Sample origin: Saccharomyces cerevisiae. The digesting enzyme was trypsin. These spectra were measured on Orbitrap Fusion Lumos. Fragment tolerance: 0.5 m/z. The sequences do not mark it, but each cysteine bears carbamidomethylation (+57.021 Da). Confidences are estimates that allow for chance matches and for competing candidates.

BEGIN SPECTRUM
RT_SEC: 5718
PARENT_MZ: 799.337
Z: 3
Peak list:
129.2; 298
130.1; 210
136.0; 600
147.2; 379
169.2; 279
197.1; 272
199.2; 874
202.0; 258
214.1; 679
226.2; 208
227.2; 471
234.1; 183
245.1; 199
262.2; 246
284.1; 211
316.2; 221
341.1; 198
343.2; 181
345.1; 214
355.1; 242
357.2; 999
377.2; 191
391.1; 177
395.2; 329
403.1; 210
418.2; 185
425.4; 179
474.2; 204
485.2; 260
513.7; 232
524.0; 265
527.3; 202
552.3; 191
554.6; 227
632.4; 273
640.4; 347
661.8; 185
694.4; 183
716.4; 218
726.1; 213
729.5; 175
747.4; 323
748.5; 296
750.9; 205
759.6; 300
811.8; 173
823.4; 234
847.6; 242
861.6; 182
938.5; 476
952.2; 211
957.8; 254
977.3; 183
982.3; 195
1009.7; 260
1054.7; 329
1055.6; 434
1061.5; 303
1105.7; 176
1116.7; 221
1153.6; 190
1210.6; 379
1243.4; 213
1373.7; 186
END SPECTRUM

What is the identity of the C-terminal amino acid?
Lysine, symbol K.

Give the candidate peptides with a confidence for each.
VNFDSANNM(ox)S(ph)DEDGGDFKPLK (confidence 0.90) / VNFDS(ph)ANNM(ox)SDEDGGDFKPLK (confidence 0.10)
The peaks do not settle the modification site.

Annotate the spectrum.
147.2 is y1 | 357.2 is y3 | 485.2 is y4 | 632.4 is y5 | 747.4 is y6 | 861.6 is y8 | 1105.7 is y10 | 694.4 is y12++ | 214.1 is b2 | 729.5 is y6-H2O | 197.1 is b2-NH3 | 343.2 is b3-H2O | 661.8 is b12-H3PO4++